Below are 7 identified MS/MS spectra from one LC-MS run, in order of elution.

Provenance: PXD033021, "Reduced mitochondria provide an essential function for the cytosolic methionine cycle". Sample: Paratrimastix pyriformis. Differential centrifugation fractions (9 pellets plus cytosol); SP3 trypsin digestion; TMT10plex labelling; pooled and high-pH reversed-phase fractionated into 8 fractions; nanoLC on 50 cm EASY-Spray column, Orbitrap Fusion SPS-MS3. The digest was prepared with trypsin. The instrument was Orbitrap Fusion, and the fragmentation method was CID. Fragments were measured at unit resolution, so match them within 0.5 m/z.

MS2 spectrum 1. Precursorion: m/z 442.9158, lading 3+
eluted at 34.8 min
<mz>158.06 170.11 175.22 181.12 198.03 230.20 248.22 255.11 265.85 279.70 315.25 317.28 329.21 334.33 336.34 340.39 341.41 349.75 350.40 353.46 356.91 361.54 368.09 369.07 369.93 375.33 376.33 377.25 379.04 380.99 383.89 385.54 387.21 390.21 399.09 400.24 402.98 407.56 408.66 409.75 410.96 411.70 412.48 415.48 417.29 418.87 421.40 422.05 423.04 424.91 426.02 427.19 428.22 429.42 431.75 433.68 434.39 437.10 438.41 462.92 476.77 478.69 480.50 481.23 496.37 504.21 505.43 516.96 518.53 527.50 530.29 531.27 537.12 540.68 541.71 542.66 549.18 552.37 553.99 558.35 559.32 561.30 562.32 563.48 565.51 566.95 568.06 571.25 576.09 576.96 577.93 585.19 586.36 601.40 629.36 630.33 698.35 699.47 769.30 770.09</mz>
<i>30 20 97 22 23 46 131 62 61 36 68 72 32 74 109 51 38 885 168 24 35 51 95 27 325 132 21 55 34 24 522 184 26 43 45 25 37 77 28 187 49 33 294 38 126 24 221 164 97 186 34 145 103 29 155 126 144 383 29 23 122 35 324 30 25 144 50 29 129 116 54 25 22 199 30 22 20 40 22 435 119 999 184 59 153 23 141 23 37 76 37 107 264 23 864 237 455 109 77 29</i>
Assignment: [TMT6plex]-SQIAHGETVR, secure
Modified residues: a TMT 6/10/11-plex tag on the N-terminus | Matched intensity: 53% | Bonds covered: 8 of 9 | Neutral mass: 1325.726 Da
Peak assignments: y5 = 561.30 | y6^2+ = 349.75 | b4 = 629.36 | b5^2+ = 383.89 | y6 = 698.35 | b3 = 558.35 | prec-H2O^3+ = 437.10 | b6^2+ = 412.48 | b4 isotope = 630.33 | y5 isotope = 562.32 | y7^2+ = 385.54 | y4 = 504.21 | y3 = 375.33 | a2 = 417.29 | b7^2+ = 476.77 | b3 isotope = 559.32 | b8^2+ = 527.50 | y6 isotope = 699.47 | y1 = 175.22 | y7 = 769.30 | b1 = 317.28 | y3 isotope = 376.33

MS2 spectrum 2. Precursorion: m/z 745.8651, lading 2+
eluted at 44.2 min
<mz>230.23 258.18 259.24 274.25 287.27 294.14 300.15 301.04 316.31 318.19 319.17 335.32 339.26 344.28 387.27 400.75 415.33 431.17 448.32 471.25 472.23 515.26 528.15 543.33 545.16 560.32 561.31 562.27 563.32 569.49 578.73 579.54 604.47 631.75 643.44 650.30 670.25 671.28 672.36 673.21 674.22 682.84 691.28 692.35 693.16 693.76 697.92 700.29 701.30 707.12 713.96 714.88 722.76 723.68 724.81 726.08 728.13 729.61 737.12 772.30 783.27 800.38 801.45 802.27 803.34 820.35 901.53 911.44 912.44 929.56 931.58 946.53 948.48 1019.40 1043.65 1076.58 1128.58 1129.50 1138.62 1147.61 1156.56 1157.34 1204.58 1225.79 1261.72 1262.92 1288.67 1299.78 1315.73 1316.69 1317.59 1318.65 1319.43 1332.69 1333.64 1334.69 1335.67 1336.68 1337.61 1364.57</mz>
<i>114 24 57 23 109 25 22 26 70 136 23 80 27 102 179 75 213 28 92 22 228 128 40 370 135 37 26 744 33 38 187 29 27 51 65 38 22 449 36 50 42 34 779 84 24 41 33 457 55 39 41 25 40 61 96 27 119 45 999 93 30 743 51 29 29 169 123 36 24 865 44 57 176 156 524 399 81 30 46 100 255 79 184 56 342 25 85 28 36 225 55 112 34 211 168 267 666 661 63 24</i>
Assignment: [TMT6plex]-GGAGAQEENLC[Carbamidomethyl]R, secure
Modified residues: a TMT 6/10/11-plex tag on the N-terminus and carbamidomethylation on C11 | Matched intensity: 64% | Bonds covered: 11 of 11 | Neutral mass: 1489.716 Da
Peak assignments: prec-H2O^2+ = 737.12 | b8 = 929.56 | y5 = 691.28 | y4 = 562.27 | b7 = 800.38 | b9 = 1043.65 | b6 = 671.28 | y9 = 1076.58 | b5 = 543.33 | b10 = 1156.56 | b4 = 472.23 | b11 = 1316.69 | b3 = 415.33 | y11 = 1204.58 | a3 = 387.27 | y7 = 948.48 | y6 = 820.35 | y8 = 1019.40 | y2-NH3 = 318.19 | y4-NH3 = 545.16 | a5 = 515.26 | a8 = 901.53 | b1 = 287.27 | b2 = 344.28 | y10 = 1147.61 | y3 = 448.32 | a11 = 1288.67 | y5 isotope = 692.35 | a10 = 1128.58 | y2 = 335.32 | a2 = 316.31 | a6 = 643.44 | a1 = 259.24 | b11 isotope = 1317.59 | b7 isotope = 801.45 | b10-H2O = 1138.62 | b8-H2O = 911.44 | b6 isotope = 672.36 | y4 isotope = 563.32 | y6-NH3 = 803.34 | y3-NH3 = 431.17

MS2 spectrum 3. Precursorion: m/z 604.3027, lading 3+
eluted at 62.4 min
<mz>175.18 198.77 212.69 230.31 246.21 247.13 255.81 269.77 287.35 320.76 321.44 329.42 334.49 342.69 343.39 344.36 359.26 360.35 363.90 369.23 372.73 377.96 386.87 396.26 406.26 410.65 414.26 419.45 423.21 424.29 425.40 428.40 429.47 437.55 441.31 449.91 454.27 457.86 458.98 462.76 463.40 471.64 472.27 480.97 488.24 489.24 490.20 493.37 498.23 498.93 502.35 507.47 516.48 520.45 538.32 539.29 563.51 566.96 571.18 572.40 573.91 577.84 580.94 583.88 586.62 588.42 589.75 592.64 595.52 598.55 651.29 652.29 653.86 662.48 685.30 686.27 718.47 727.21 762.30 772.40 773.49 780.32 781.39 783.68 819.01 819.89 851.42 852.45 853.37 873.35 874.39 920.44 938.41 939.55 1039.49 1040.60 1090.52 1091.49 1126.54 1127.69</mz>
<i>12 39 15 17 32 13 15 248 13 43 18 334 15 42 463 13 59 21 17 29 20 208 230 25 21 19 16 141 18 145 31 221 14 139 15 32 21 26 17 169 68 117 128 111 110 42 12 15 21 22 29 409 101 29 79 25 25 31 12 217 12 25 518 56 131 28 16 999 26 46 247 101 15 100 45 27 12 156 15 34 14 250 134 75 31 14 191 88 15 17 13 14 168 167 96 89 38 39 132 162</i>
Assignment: [TMT6plex]-GHNFSTSAEYEIAR, secure
Modified residues: a TMT 6/10/11-plex tag on the N-terminus | Matched intensity: 53% | Bonds covered: 12 of 13 | Neutral mass: 1809.886 Da
Peak assignments: b9^2+ = 580.94 | b4^2+ = 343.39 | b8-H2O^2+ = 507.47 | y6 = 780.32 | b3^2+ = 269.77 | y5 = 651.29 | b5^2+ = 386.87 | y7 = 851.42 | y8 = 938.41 | b11^2+ = 727.21 | b2 = 424.29 | b6^2+ = 437.55 | y6 isotope = 781.39 | y10 = 1126.54 | b7-H2O^2+ = 471.64 | b7^2+ = 480.97 | y4 = 488.24 | b8^2+ = 516.48 | y5 isotope = 652.29 | b10^2+ = 662.48 | y9 = 1039.49 | y7 isotope = 852.45 | b3 = 538.32 | y3 = 359.26 | b4 = 685.30 | y4 isotope = 489.24 | b5 = 772.40 | y2 = 246.21 | b13^2+ = 819.01 | b2 isotope = 425.40 | a2 = 396.26 | b3 isotope = 539.29 | y3 isotope = 360.35 | b2-H2O = 406.26 | b5 isotope = 773.49

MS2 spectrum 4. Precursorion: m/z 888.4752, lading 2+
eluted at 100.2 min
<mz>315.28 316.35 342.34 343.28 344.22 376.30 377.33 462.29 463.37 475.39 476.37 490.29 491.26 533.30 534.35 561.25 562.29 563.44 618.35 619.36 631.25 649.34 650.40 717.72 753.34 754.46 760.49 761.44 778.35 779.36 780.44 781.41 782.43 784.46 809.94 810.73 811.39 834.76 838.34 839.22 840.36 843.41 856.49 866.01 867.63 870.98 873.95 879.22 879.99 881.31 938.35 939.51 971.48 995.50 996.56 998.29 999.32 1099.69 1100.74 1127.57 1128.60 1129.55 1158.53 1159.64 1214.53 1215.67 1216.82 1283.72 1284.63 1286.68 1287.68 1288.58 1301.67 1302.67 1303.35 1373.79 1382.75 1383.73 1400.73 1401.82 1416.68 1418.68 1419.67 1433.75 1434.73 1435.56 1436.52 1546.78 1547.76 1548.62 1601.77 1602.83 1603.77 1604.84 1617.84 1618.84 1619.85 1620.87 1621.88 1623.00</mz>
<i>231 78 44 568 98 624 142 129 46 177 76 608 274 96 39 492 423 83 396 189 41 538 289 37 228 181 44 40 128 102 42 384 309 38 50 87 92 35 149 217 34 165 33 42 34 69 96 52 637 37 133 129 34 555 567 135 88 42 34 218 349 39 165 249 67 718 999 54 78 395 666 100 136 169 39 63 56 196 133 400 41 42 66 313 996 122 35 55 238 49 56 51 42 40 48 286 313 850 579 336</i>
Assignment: [TMT6plex]-LFAGYGC[Carbamidomethyl]ESSVK[TMT6plex], secure
Modified residues: a TMT 6/10/11-plex tag on the N-terminus, carbamidomethylation on C7 and a TMT 6/10/11-plex tag on K12 | Matched intensity: 42% | Bonds covered: 11 of 11 | Neutral mass: 1774.936 Da
Peak assignments: y9 = 1215.67 | y1 = 376.30 | b2 = 490.29 | b1 = 343.28 | y7 = 995.50 | y4 = 649.34 | b3 = 561.25 | b4 = 618.35 | y10 = 1286.68 | b5 = 781.41 | y11 = 1433.75 | y4 isotope = 650.40 | b2 isotope = 491.26 | a1 = 315.28 | a5 = 753.34 | b8 = 1127.57 | b4 isotope = 619.36 | y2 = 475.39 | y8 = 1158.53 | b6 = 838.34 | y1 isotope = 377.33 | b10 = 1301.67 | b11 = 1400.73 | y6 = 938.35 | a2 = 462.29 | y5 = 778.35 | a3 = 533.30 | y2 isotope = 476.37 | b9 = 1214.53 | b11-H2O = 1382.75 | b10-H2O = 1283.72 | y5-H2O = 760.49 | y11-NH3 = 1416.68

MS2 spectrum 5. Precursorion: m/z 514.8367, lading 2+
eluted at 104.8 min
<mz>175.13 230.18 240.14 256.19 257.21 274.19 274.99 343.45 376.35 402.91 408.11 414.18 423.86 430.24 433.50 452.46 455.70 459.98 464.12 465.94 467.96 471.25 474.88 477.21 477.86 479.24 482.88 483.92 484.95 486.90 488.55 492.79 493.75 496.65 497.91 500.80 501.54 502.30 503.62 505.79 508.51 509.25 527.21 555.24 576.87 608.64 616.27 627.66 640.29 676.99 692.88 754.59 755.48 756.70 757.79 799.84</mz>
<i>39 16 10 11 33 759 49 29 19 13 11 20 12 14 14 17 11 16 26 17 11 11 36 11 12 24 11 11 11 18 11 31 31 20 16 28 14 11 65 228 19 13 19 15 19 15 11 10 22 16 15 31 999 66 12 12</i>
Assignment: [TMT6plex]-LALIDVR, probable
Modified residues: a TMT 6/10/11-plex tag on the N-terminus | Matched intensity: 69% | Bonds covered: 4 of 6 | Neutral mass: 1027.659 Da
Peak assignments: b5 = 755.48 | y2 = 274.19 | prec-H2O^2+ = 505.79 | y1 = 175.13 | y2-NH3 = 257.21 | b1 = 343.45 | b4 = 640.29

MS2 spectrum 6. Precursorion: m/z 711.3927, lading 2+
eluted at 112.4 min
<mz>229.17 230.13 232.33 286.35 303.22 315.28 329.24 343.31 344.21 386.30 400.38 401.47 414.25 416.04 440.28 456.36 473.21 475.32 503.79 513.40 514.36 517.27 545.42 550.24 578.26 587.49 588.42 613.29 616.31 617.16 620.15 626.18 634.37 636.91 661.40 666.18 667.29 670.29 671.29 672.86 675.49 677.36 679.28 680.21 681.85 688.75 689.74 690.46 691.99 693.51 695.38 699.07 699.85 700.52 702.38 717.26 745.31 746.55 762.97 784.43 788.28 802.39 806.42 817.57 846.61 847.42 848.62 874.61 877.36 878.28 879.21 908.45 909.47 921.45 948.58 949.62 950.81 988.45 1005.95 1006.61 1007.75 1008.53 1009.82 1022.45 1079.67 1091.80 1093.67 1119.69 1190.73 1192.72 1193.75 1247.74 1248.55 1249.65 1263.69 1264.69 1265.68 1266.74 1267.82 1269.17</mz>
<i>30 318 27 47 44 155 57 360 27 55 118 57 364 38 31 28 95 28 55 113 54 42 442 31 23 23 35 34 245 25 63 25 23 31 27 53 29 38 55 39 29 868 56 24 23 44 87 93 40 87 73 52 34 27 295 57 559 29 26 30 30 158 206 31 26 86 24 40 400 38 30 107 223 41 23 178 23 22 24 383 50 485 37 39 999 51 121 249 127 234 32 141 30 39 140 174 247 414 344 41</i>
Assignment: [TMT6plex]-LAMAEGFGIAGR, secure
Modified residues: a TMT 6/10/11-plex tag on the N-terminus | Matched intensity: 59% | Bonds covered: 11 of 11 | Neutral mass: 1420.771 Da
Peak assignments: y11 = 1079.67 | y7 = 677.36 | b5 = 745.31 | y10 = 1008.53 | b3 = 545.42 | y9 = 877.36 | b8 = 1006.61 | b2 = 414.25 | b1 = 343.31 | prec-H2O^2+ = 702.38 | b9 = 1119.69 | b4 = 616.31 | y8 = 806.42 | b7 = 949.62 | b6 = 802.39 | a1 = 315.28 | b11 = 1247.74 | b10 = 1190.73 | y5 = 473.21 | a2 = 386.30 | b8 isotope = 1007.75 | y3 = 303.22 | y9 isotope = 878.28 | a4 = 588.42 | b6-H2O = 784.43 | b11 isotope = 1248.55 | y5-NH3 = 456.36 | y2 = 232.33 | b4 isotope = 617.16 | b7 isotope = 950.81

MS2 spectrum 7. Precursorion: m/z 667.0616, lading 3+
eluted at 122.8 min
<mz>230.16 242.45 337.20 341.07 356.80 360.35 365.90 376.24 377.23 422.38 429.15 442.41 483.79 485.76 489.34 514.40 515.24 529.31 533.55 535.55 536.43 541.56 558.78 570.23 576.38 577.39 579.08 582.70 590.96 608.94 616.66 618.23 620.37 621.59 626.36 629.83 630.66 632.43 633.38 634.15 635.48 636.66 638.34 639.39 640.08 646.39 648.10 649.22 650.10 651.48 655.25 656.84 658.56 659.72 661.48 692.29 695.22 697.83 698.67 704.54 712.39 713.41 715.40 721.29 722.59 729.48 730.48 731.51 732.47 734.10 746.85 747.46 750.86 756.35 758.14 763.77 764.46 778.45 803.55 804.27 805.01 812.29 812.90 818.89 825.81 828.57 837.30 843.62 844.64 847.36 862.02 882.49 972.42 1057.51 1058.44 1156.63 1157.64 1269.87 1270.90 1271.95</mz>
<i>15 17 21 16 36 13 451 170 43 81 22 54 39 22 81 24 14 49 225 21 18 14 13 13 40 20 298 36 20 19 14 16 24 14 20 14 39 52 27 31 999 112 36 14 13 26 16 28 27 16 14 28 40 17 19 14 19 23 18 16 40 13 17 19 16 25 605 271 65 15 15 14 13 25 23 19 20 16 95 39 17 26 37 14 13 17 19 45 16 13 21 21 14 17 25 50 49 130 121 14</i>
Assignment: [TMT6plex]-VIPVSDGC[Carbamidomethyl]VIPGSIK[TMT6plex], secure
Modified residues: a TMT 6/10/11-plex tag on the N-terminus, carbamidomethylation on C8 and a TMT 6/10/11-plex tag on K15 | Matched intensity: 64% | Bonds covered: 7 of 14 | Neutral mass: 1998.163 Da
Peak assignments: b10^2+ = 635.48 | y5 = 730.48 | y5^2+ = 365.90 | b9^2+ = 579.08 | y5 isotope = 731.51 | y1 = 376.24 | b10 = 1269.87 | b10 isotope = 1270.90 | b14-H2O^2+ = 803.55 | y2 = 489.34 | y6^2+ = 422.38 | b2 = 442.41 | b9 = 1156.63 | b8^2+ = 529.31 | y6 = 843.62 | y1 isotope = 377.23 | y3 = 576.38 | b4-H2O = 620.37 | y3 isotope = 577.39 | y6 isotope = 844.64